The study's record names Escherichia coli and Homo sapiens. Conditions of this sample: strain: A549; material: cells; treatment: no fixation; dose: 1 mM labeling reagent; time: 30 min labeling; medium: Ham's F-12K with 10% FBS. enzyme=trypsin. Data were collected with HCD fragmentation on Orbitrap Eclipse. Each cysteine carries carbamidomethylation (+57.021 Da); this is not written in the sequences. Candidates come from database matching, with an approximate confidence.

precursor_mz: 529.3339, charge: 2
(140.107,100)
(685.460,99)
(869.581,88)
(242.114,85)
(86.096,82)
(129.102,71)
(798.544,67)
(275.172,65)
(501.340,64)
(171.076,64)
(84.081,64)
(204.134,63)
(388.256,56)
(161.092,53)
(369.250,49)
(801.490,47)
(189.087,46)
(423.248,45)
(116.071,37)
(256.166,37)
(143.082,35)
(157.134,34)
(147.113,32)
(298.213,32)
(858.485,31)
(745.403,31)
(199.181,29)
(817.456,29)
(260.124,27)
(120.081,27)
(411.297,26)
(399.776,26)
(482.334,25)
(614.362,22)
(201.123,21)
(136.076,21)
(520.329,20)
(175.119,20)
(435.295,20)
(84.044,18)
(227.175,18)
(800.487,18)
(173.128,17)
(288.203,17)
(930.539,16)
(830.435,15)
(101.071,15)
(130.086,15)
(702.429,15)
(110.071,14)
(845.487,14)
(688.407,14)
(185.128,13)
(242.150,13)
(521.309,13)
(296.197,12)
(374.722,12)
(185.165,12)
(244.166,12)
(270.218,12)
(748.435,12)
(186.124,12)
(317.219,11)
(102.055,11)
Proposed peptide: STALK(prop)ILAGK (confidence 90%)
Modifications: propionylation on K5
Elemental formula: C48H88N12O14
Theoretical neutral mass: 1056.6543 Da
Precursor error: -1.0 ppm
Share of listed intensity explained: 64%
Bond coverage: 8 of 9
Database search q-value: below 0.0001
Observed mass: 1056.653 Da
Fragment ions: y1 at 147.113, y2 at 204.134, y3 at 275.172, y4 at 388.256, y5 at 501.340, y6 at 685.460, y7 at 798.544, y7^2 at 399.776, y8 at 869.581, y8^2 at 435.295, b2 at 189.087, b3 at 260.124, y1-18 at 129.102, y1-17 at 130.086, y2-18 at 186.124, b2-18 at 171.076, b3-18 at 242.114, a2 at 161.092, precursor-18^2 at 520.329, int. AL-28 at 157.134, int. AL at 185.128, int. IL-28 at 199.181, int. IL at 227.175, int. LAG at 242.150, int. LK(prop)-28 at 270.218, int. LK(prop) at 298.213, int. ALK(prop) at 369.250, int. LK(prop)I at 411.297, int. ALK(prop)I at 482.334, imm K-17 at 84.081, imm L/I at 86.096